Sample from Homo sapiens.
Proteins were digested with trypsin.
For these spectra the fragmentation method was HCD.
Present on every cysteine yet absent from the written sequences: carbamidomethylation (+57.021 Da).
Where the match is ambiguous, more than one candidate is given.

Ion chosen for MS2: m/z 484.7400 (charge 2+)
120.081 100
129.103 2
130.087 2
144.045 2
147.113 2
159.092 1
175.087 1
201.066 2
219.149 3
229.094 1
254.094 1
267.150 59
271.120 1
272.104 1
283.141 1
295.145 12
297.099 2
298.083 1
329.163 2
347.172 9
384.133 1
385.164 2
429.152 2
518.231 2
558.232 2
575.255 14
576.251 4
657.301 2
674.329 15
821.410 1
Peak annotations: 147.113 is y1+ +K, 129.103 is y1-H2O+, 130.087 is y1-NH3+, 267.150 is y2-NH3+, 120.081 is Imm-F
Hits: {"M[Oxidation]FRYAHK": 0.60, "other": 0.40}
Neutral mass: 967.465 Da